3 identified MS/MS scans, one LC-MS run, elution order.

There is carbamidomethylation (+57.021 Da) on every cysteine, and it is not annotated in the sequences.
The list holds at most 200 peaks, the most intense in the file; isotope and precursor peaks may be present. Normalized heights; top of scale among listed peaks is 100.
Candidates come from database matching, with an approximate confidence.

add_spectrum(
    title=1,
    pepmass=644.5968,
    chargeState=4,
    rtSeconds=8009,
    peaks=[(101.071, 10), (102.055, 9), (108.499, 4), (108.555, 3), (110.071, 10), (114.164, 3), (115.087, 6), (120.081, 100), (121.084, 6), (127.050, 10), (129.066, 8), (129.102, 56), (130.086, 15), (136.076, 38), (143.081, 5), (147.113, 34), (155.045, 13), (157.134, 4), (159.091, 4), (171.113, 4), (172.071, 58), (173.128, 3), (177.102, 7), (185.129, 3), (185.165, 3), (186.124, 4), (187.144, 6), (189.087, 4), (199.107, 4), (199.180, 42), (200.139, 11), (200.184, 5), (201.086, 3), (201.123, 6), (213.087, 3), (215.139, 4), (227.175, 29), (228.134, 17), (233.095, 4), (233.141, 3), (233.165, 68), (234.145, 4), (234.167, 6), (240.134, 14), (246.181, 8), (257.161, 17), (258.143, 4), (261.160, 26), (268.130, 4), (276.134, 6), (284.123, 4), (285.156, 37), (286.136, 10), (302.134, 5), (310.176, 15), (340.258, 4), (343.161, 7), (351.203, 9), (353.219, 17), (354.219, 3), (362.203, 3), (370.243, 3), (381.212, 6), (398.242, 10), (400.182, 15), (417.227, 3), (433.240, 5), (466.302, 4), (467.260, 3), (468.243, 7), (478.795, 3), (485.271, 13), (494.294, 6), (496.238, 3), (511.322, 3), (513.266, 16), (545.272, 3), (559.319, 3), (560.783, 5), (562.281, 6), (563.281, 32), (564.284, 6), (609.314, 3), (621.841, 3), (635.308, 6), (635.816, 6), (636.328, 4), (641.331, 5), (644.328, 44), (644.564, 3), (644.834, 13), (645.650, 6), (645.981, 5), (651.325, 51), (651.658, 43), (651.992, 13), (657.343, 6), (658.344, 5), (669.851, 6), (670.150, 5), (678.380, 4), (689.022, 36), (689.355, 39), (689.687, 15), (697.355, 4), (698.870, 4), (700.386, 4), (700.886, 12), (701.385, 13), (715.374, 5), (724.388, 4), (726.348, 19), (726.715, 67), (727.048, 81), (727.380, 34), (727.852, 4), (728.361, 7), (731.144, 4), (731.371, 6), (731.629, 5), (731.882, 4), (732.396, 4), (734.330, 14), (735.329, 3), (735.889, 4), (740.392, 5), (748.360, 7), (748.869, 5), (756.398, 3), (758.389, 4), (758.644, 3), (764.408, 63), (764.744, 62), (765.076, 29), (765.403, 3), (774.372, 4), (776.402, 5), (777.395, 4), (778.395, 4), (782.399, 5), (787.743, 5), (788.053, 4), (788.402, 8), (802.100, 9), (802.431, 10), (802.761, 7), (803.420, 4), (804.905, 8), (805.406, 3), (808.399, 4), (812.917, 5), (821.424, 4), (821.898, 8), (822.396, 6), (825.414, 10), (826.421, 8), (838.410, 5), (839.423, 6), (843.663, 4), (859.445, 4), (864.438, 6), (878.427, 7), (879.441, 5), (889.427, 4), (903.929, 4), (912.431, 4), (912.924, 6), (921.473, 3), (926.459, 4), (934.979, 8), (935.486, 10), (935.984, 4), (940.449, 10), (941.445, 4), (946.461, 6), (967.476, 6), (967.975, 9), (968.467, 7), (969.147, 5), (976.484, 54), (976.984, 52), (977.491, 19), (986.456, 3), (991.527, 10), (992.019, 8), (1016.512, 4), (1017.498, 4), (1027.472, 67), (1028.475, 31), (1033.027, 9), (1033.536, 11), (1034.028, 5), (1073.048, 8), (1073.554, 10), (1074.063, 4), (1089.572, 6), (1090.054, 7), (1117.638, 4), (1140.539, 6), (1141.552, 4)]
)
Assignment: GNIILIPERSNSPENTRNIFYK 90%
Order not fixed by the main ion series: G1-N2, P7-S12, P13-F20
Assignments: 102.055 -> immonium E; 120.081 -> immonium F; 121.084 -> immonium F 13C; 129.102 -> y_1-H2O+; 130.086 -> y_1-NH3+; 136.076 -> immonium Y; 147.113 -> y_1+; 155.045 -> b_2-NH3+; 172.071 -> b_2+; 199.180 -> int II-CO; 200.139 -> int NI-CO; 200.184 -> int II-CO 13C; 227.175 -> int II; 228.134 -> int NI; 257.161 -> a_3+; 268.130 -> b_3-NH3+; 285.156 -> b_3+; 310.176 -> y_2+; 340.258 -> int IIL; 370.243 -> a_4+; 381.212 -> b_4-NH3+; 398.242 -> b_4+; 494.294 -> b_5-NH3+; 511.322 -> b_5+; 641.331 -> y_10++; 651.325 -> y_16+++; 651.658 -> y_16+++ 13C; 651.992 -> y_16+++ 13C2; 689.022 -> y_17+++; 689.355 -> y_17+++ 13C; 689.687 -> y_17+++ 13C2; 726.715 -> y_18+++; 727.048 -> y_18+++ 13C; 727.380 -> y_18+++ 13C2; 764.408 -> y_19+++; 764.744 -> y_19+++ 13C; 765.076 -> y_19+++ 13C2; 765.403 -> y_19+++ 13C3; 802.100 -> y_20+++; 802.431 -> y_20+++ 13C; 802.761 -> y_20+++ 13C2; 859.445 -> b_16-H2O++; 967.476 -> y_16-H2O++; 967.975 -> y_16-NH3++; 976.484 -> y_16++; 976.984 -> y_16++ 13C; 977.491 -> y_16++ 13C2; 1033.027 -> y_17++; 1033.536 -> y_17++ 13C; 1089.572 -> y_18++
Probable second peptide in the scan: FLSDVYPDGFK (2+, m/z 644.31): 261.160 -> b_2+; 351.203 -> y_3+; 563.281 -> y_5+; 726.348 -> y_6+; 825.414 -> y_7+; 1027.472 -> y_9+

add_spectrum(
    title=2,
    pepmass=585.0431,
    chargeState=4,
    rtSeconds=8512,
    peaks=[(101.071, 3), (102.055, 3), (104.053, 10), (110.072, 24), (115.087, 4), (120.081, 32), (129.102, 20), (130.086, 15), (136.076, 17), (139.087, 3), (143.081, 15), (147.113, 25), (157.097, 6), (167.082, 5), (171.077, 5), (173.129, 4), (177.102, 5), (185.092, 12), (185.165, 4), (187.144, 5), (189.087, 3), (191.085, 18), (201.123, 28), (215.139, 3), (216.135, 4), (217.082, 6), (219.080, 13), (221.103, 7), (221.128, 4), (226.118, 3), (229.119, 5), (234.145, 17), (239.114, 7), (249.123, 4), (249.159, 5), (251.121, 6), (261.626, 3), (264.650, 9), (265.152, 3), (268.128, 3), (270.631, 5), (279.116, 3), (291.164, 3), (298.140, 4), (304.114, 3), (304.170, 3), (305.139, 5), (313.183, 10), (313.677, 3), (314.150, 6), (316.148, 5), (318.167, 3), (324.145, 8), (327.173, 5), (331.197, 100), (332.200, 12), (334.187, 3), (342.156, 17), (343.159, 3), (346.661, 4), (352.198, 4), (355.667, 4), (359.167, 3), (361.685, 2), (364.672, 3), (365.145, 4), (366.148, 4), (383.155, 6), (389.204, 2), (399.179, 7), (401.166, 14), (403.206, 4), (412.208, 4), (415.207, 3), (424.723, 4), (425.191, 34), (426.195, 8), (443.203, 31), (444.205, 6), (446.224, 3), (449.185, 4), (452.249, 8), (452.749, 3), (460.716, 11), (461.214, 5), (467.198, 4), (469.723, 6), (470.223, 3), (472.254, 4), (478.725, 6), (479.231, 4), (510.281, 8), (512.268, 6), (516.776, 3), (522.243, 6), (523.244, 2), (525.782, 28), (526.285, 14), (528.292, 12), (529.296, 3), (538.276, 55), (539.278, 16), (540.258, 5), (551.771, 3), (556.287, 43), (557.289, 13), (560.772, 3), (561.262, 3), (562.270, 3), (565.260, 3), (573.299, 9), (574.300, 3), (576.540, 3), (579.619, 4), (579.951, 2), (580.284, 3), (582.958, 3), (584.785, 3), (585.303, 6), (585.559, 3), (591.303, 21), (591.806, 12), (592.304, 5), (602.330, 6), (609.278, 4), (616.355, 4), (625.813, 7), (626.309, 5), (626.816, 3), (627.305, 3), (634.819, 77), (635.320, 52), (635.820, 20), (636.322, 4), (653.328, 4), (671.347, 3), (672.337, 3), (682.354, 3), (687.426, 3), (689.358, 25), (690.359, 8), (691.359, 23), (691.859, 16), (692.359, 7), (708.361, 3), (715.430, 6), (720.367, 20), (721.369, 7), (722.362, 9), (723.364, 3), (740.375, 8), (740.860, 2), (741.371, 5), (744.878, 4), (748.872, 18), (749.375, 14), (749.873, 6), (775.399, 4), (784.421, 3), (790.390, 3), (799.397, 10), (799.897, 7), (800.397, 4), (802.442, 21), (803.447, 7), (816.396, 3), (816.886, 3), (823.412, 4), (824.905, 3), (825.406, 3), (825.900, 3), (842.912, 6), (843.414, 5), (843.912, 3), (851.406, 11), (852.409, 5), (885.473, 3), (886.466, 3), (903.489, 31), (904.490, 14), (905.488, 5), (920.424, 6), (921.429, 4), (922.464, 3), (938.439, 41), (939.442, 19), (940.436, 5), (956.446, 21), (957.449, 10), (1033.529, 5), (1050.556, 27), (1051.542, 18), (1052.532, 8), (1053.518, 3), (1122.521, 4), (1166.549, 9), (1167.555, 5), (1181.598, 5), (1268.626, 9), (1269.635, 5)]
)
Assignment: GFHTIPSTDISMFTLSRDPSK 99%
Order not fixed by the main ion series: G1-H3
Assignments: 104.053 -> immonium M; 110.072 -> immonium H; 120.081 -> immonium F; 129.102 -> y_1-H2O+; 130.086 -> y_1-NH3+; 147.113 -> y_1+; 157.097 -> y_3-H2O++; 167.082 -> int PS-H2O; 171.077 -> int ST-H2O; 173.129 -> int IS-CO; 177.102 -> a_2+; 185.092 -> int PS; 187.144 -> int TI-CO; 189.087 -> int ST; 191.085 -> int SM-CO; 201.123 -> int IS; 215.139 -> int TI; 216.135 -> y_2-H2O+; 217.082 -> int TD; 219.080 -> int SM; 221.103 -> int HT-H2O; 221.128 -> int FT-CO; 229.119 -> int DI; 234.145 -> y_2+; 239.114 -> int HT; 249.123 -> int FT; 251.121 -> int MF-CO; 279.116 -> int MF; 298.140 -> int DIS-H2O; 304.114 -> int STD; 316.148 -> int DIS; 318.167 -> b_6-H2O++; 324.145 -> b_3-H2O+; 327.173 -> b_6++; 331.197 -> y_3+; 332.200 -> y_3+ 13C; 334.187 -> int HTI-H2O; 342.156 -> b_3+; 343.159 -> b_3+ 13C; 352.198 -> int HTI; 359.167 -> int SRD; 361.685 -> b_7-H2O++; 366.148 -> int SMF; 401.166 -> int PSTD; 412.208 -> b_8-H2O++; 415.207 -> a_4+; 425.191 -> b_4-H2O+; 426.195 -> b_4-H2O+ 13C; 443.203 -> b_4+; 444.205 -> b_4+ 13C; 446.224 -> y_4+; 452.249 -> y_8++; 452.749 -> y_8++ 13C; 467.198 -> int SMFT; 469.723 -> b_9-H2O++; 470.223 -> b_9-H2O++ 13C; 472.254 -> int LSRD; 478.725 -> b_9++; 479.231 -> int ISMF; 516.776 -> y_9-H2O++; 525.782 -> y_9++; 526.285 -> y_9++ 13C; 528.292 -> a_5+; 529.296 -> a_5+ 13C; 538.276 -> b_5-H2O+; 539.278 -> b_5-H2O+ 13C; 556.287 -> b_5+; 557.289 -> b_5+ 13C; 591.303 -> y_10++; 591.806 -> y_10++ 13C; 592.304 -> y_10++ 13C2; 602.330 -> y_5+; 625.813 -> y_11-H2O++; 626.309 -> y_11-H2O++ 13C; 626.816 -> y_11-H2O++ 13C2; 634.819 -> y_11++; 635.320 -> y_11++ 13C; 635.820 -> y_11++ 13C2; 636.322 -> y_11++ 13C3; 671.347 -> y_6-H2O+; 672.337 -> y_6-NH3+; 682.354 -> y_12-H2O++; 689.358 -> y_6+; 690.359 -> y_6+ 13C; 691.359 -> y_12++; 691.859 -> y_12++ 13C; 692.359 -> y_12++ 13C2; 722.362 -> b_7-H2O+; 723.364 -> b_7-H2O+ 13C; 740.375 -> b_7+; 741.371 -> b_7+ 13C; 748.872 -> y_13++; 749.375 -> y_13++ 13C; 749.873 -> y_13++ 13C2; 790.390 -> y_14-H2O++; 799.397 -> y_14++; 799.897 -> y_14++ 13C; 800.397 -> y_14++ 13C2; 802.442 -> y_7+; 803.447 -> y_7+ 13C; 823.412 -> b_8-H2O+; 824.905 -> b_15++; 825.406 -> b_15++ 13C; 825.900 -> b_15++ 13C2; 842.912 -> y_15++; 843.414 -> y_15++ 13C; 843.912 -> y_15++ 13C2; 885.473 -> y_8-H2O+; 886.466 -> y_8-NH3+; 903.489 -> y_8+; 904.490 -> y_8+ 13C; 905.488 -> y_8+ 13C2; 938.439 -> b_9-H2O+; 939.442 -> b_9-H2O+ 13C; 956.446 -> b_9+; 957.449 -> b_9+ 13C; 1033.529 -> y_9-NH3+; 1050.556 -> y_9+; 1181.598 -> y_10+; 1268.626 -> y_11+; 1269.635 -> y_11+ 13C

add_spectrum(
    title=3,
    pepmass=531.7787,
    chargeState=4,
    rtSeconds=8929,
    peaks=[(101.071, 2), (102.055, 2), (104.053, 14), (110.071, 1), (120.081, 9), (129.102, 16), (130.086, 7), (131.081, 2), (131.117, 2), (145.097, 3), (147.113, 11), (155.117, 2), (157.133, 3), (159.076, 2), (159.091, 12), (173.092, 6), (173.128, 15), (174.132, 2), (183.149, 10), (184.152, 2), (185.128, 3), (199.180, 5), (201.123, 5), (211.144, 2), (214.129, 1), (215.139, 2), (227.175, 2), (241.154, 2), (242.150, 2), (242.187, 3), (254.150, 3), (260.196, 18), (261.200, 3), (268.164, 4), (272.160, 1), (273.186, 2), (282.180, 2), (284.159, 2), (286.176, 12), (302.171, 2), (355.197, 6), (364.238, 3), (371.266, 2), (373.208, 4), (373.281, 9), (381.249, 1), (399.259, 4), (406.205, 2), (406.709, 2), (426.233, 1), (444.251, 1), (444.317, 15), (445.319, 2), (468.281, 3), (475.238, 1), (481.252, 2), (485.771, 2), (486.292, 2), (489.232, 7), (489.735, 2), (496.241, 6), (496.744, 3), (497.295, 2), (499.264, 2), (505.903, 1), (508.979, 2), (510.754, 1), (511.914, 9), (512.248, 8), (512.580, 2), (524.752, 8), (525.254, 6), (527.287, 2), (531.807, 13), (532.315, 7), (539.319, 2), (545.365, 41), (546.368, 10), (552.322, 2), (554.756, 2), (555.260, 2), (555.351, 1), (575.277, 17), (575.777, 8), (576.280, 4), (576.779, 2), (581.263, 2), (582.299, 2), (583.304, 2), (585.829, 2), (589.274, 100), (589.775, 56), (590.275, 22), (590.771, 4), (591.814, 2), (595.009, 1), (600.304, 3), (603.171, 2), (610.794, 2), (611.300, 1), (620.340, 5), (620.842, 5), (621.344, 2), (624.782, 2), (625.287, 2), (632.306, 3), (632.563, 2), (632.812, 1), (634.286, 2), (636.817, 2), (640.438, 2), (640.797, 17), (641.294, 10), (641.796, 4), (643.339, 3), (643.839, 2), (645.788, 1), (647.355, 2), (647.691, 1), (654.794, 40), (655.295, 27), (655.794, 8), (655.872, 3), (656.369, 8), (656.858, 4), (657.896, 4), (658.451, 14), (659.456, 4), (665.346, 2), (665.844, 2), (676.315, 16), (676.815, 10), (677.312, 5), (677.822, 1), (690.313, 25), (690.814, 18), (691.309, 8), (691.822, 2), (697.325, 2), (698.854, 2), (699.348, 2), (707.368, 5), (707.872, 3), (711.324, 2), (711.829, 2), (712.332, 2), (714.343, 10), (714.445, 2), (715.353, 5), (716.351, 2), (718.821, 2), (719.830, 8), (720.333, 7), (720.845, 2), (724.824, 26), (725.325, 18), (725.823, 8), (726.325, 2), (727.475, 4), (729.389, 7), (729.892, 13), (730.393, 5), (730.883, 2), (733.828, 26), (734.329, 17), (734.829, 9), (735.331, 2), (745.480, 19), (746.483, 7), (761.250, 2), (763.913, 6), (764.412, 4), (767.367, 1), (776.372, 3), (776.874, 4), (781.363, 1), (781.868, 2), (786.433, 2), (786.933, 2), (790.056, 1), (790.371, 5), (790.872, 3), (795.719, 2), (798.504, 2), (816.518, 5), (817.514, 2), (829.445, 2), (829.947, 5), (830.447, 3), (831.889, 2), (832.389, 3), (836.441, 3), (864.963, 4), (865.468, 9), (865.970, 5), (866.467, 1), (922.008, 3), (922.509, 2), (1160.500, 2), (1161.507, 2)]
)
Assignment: AEARRMFEGEMASLTAILK 99%
Order not fixed by the main ion series: A1-E8
Assignments: 102.055 -> immonium E; 104.053 -> immonium M; 120.081 -> immonium F; 129.102 -> y_1-H2O+; 130.086 -> y_1-NH3+; 131.081 -> int AS-CO; 147.113 -> y_1+; 157.133 -> int AI-CO; 159.076 -> int AS; 173.092 -> a_2+; 173.128 -> int SL-CO; 174.132 -> int SL-CO 13C; 185.128 -> int AI; 199.180 -> int IL-CO; 201.123 -> int SL; 215.139 -> int LT; 227.175 -> int IL; 242.187 -> y_2-H2O+; 254.150 -> int ASL-H2O; 260.196 -> y_2+; 261.200 -> y_2+ 13C; 268.164 -> int LTA-H2O; 272.160 -> int ASL; 273.186 -> y_5++; 284.159 -> int SLT-H2O; 286.176 -> int LTA; 302.171 -> int SLT; 364.238 -> y_7-H2O++; 373.208 -> int ASLT; 373.281 -> y_3+; 399.259 -> int LTAI; 444.251 -> int RRM; 444.317 -> y_4+; 445.319 -> y_4+ 13C; 496.241 -> b_8++; 496.744 -> b_8++ 13C; 524.752 -> b_9++; 525.254 -> b_9++ 13C; 545.365 -> y_5+; 546.368 -> y_5+ 13C; 589.274 -> b_10++; 589.775 -> b_10++ 13C; 590.275 -> b_10++ 13C2; 640.438 -> y_6-H2O+; 645.788 -> b_11-H2O++; 654.794 -> b_11++; 655.295 -> b_11++ 13C; 655.794 -> b_11++ 13C2; 658.451 -> y_6+; 659.456 -> y_6+ 13C; 690.313 -> b_12++; 690.814 -> b_12++ 13C; 691.309 -> b_12++ 13C2; 724.824 -> b_13-H2O++; 725.325 -> b_13-H2O++ 13C; 725.823 -> b_13-H2O++ 13C2; 726.325 -> b_13-H2O++ 13C3; 727.475 -> y_7-H2O+; 733.828 -> b_13++; 734.329 -> b_13++ 13C; 734.829 -> b_13++ 13C2; 735.331 -> b_13++ 13C3; 745.480 -> y_7+; 746.483 -> y_7+ 13C; 781.363 -> b_14-H2O++; 781.868 -> b_14-H2O++ 13C; 790.371 -> b_14++; 790.872 -> b_14++ 13C; 798.504 -> y_8-H2O+; 816.518 -> y_8+; 817.514 -> y_8+ 13C; 831.889 -> b_15-H2O++; 832.389 -> b_15-H2O++ 13C

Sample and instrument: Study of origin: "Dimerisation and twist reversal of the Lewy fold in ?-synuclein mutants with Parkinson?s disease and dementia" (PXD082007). In terms of species, the sample is from Homo sapiens. Sarkosyl-insoluble pellets dissolved in hexafluoroisopropanol, dried, reduced/alkylated in urea, digested with Lys-C then trypsin, desalted on C18/Poros R3 stage tips; label-free LC-MS/MS on Q Exactive Plus Orbitrap. Sample details: material: brain; extract: sarkosyl-insoluble fraction; clinical group: Parkinson's disease; method: label-free LC-MS/MS, Q Exactive Plus. Digestion of the proteins employed trypsin. The fragmentation method was HCD.